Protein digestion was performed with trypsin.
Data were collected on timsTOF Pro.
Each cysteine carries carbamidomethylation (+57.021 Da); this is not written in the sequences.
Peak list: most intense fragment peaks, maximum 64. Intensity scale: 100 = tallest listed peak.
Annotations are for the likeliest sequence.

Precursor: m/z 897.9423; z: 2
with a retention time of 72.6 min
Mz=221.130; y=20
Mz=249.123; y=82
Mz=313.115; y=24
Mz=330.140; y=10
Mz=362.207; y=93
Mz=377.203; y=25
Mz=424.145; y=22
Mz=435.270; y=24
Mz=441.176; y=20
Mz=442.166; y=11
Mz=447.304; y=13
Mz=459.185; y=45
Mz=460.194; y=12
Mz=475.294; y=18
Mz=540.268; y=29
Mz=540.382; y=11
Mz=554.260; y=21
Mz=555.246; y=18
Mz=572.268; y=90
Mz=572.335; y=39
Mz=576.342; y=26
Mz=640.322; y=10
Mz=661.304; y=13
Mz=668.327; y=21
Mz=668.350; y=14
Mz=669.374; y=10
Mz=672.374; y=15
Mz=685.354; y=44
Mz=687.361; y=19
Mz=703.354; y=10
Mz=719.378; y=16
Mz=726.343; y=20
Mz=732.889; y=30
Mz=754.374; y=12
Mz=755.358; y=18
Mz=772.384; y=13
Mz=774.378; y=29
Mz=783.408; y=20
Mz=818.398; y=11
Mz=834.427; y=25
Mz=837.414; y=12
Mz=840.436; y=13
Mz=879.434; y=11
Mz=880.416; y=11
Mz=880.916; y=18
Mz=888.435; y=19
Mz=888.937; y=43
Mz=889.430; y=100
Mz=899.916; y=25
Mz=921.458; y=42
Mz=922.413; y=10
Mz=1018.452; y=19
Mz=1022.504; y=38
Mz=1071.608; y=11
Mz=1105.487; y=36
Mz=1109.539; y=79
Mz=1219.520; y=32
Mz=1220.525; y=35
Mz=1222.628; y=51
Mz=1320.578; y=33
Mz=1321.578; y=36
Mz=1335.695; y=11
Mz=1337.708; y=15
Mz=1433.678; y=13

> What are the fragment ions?
377.203  y(3)
540.268  y(4)
726.343  y(5)
1018.452  y(7)
1105.487  y(8)
1219.520  y(9)
1320.578  y(10)
1433.678  y(11)
249.123  b(2)
362.207  b(3)
475.294  b(4)
576.342  b(5)
672.374  b(6)-H2O
888.435  b(8)-H2O
221.130  a(2)
888.937  p-H2O++
889.430  p-NH3++
1220.525  y(9) isotope
1321.578  y(10) isotope

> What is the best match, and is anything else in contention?
TFLLTNSEYWYTEK
Match confidence: very likely, 90%
Alternatives: none
Probably mixed in: DNTQLLSTSFDHFIR (2+), giving y(3) 435.270, b(4) 459.185, b(5) 572.268, y(4) 572.335, b(6) 685.354, y(5) 687.361, b(7) 772.384, y(6) 834.427, y(7) 921.458, y(8) 1022.504, y(9) 1109.539, y(10) 1222.628